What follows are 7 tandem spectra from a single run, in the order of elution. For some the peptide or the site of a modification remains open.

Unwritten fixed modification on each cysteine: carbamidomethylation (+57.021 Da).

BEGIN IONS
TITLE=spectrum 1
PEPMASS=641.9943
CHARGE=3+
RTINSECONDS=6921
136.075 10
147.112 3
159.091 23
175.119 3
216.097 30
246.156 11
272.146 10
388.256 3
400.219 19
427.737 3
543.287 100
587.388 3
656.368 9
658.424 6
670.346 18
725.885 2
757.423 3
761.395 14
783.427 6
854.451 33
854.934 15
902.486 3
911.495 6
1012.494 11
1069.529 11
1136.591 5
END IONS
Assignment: TNWADKAAYDEAAKGLAK picked at isotope +1 55%; alternatively NTWADKAAYDEAAKGLAK picked at isotope +1 40%
More than one sequence is compatible with the scan.
Precursor neutral mass: 1922.961 Da (M+1 peak)
Assignments for the first candidate: {"y1": 147.112, "y4": 388.256, "y6": 587.388, "y7": 658.424, "y9": 902.486, "y11": 1136.591, "y14++": 725.885, "y15++": 761.395, "y16++": 854.451, "b2": 216.097, "int(EAAK)": 400.219, "immonium Y": 136.075, "immonium W": 159.091}

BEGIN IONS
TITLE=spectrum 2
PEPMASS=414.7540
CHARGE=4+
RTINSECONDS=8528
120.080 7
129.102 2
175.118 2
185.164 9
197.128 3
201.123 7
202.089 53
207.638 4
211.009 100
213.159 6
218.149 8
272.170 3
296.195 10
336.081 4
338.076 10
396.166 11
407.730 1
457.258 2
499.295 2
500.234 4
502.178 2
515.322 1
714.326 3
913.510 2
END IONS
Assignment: KRSEELVALLTPVAK picked at isotope +2 85%
Modified residues: none; Molecular formula: C74H132N20O22; Precursor neutral mass: 1654.987 Da (M+2 peak)
Assignments: {"y2": 218.149, "y4++": 207.638, "y5": 515.322, "b8": 913.510, "b8++": 457.258, "y1-H2O": 129.102, "y2-NH3": 201.123}

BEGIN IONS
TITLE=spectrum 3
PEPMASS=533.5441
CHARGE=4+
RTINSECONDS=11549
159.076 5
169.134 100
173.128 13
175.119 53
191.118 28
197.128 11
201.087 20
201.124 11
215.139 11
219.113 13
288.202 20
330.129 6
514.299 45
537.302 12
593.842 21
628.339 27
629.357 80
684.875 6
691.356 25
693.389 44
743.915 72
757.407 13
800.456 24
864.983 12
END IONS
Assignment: LSAEELTQALNEVRPFRR picked at isotope +2 99%
Modified residues: none; Molecular formula: C92H153N29O29; Precursor neutral mass: 2130.147 Da (M+2 peak)
Assignments: {"y1": 175.119, "y8++": 537.302, "y9++": 593.842, "y10++": 629.357, "y11++": 693.389, "y12++": 743.915, "y13++": 800.456, "y14++": 864.983, "b2": 201.124, "y11-NH3++": 684.875, "a2": 173.128, "int(SA)": 159.076, "int(LT-H2O)": 197.128, "int(AE)": 201.087, "int(LT)": 215.139, "int(AEE)": 330.129}

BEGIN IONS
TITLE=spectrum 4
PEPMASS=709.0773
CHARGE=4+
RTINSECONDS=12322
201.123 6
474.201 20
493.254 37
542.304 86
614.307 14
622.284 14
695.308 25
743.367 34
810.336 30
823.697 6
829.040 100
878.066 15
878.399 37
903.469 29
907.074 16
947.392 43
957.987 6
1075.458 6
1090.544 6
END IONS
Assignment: LSFPYDRDQLMFLMQHDSDGFNR picked at isotope +1 90%
Modified residues: none; Molecular formula: C125H182N34O38S2; Precursor neutral mass: 2832.280 Da (M+1 peak)
Assignments: {"y4": 493.254, "y6": 695.308, "y7": 810.336, "y8": 947.392, "y8++": 474.201, "y9": 1075.458, "y20+++": 829.040, "y21+++": 878.066, "y22+++": 907.074, "b2": 201.123, "y21+++ isotope": 878.399}

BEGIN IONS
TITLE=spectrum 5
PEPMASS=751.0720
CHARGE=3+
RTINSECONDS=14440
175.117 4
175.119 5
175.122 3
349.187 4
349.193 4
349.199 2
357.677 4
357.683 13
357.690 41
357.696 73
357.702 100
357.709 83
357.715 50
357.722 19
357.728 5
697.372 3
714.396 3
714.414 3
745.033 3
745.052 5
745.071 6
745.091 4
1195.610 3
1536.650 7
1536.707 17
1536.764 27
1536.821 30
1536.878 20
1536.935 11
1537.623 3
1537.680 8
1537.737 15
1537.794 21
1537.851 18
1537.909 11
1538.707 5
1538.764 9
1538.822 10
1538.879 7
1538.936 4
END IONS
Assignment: YGYSLRDIINILDPQASRR picked at isotope +1 35%; alternatively YGYSLRDIINLLDPQASRR picked at isotope +1 15%
Mass alone cannot separate the I and L versions.
Precursor neutral mass: 2250.194 Da (M+1 peak)
Assignments for the first candidate: {"y1": 175.119, "y6": 714.396, "y6++": 357.702, "b10": 1195.610, "b13": 1536.821, "y6-NH3": 697.372, "y6-NH3++": 349.193, "prec-NH3+++": 745.071}

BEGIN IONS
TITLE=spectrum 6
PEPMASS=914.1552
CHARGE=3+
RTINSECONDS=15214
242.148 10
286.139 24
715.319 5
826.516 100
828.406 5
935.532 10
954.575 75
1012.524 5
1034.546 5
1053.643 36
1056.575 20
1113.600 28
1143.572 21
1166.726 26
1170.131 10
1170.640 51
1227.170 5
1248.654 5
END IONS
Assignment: AEASQDIIAIDDCAVLVQPLQSILR picked at isotope +2 90%
Modified residues: only the fixed ones; Molecular formula: C118H200N32O40S; Precursor neutral mass: 2739.444 Da (M+2 peak)
Assignments: {"y7": 826.516, "y8": 954.575, "y9": 1053.643, "y10": 1166.726, "b7": 715.319, "b8": 828.406, "b10": 1012.524}

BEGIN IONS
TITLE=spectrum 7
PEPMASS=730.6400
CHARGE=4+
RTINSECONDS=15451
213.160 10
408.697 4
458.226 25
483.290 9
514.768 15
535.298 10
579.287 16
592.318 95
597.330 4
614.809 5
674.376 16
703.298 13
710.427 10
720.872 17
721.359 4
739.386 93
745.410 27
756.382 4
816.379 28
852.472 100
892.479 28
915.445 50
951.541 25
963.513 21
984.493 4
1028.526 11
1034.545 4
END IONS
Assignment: VIGGGVGGITESDANLALASNAVLFGFNVR picked at isotope +1 70%; alternatively VVAGGVGGITESDANLALASNAVLFGFNVR picked at isotope +1 20%
More than one sequence is compatible with the scan.
Precursor neutral mass: 2918.531 Da (M+1 peak)
Assignments for the first candidate: {"y4": 535.298, "y5": 592.318, "y6": 739.386, "y7": 852.472, "y8": 951.541, "b2": 213.160, "b6": 483.290, "b8": 597.330, "b9": 710.427}

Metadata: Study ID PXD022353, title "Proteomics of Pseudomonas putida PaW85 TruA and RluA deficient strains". The material is from Pseudomonas putida KT2440. Recorded for this sample: strain: PaW85 (KT2440 isogenic); material: whole cells; genotype: wild type; medium: M9 glucose + casamino acids; time: mid-log phase. The enzyme used for digestion was trypsin. Acquisition instrument: LTQ Orbitrap XL.